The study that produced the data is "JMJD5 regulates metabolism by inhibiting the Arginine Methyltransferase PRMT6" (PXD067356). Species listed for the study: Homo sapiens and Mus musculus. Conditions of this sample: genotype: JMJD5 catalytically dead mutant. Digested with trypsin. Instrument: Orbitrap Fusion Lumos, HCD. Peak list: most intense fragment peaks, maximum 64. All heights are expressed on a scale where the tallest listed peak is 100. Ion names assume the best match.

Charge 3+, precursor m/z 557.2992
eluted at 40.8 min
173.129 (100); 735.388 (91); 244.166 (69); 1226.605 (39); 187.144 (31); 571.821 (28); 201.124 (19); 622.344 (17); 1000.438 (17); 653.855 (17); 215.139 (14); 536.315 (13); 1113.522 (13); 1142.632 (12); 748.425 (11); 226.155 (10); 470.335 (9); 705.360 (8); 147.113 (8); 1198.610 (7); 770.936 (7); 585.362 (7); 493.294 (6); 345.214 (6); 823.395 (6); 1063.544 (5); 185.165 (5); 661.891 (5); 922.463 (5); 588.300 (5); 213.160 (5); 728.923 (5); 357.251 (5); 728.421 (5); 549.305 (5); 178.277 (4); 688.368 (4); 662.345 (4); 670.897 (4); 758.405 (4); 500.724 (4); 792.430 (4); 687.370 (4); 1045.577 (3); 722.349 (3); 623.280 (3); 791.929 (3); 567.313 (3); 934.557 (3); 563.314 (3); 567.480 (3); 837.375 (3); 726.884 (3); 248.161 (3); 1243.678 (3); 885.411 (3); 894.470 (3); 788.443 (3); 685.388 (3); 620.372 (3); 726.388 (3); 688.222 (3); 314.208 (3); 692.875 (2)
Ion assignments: {"y1 +K": 147.11, "y2 +P": 244.17, "y3 +L": 357.25, "y4 +L": 470.34, "y5 +D": 585.36, "y6 +Y": 748.43, "y11^2": 653.86, "y12^2 +Y": 735.39, "y13^2 +L": 791.93, "b2 +SL": 201.12, "b7": 823.40, "b8 +V": 922.46, "y2-H2O": 226.16, "y12-H2O^2": 726.39, "a2": 173.13, "a8": 894.47, "y12-H2O^2+i": 726.88, "y13^2+i": 792.43}
Proposed peptide: SLYSRESVYDLLPK
Confidence: high
Elemental formula: C76H120N18O24
Calculated mass: 1668.8723 Da
Mass error: +2.1 ppm
Explained intensity: 52%
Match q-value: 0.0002
Observed mass: 1668.876 Da
Residues whose order the peaks leave open: S4-S7
Probably mixed in: TLIVTPGSLVNNWKK (3+), giving b2 215.14, y6 788.44, y9 1045.58, y10 1142.63, y11 1243.68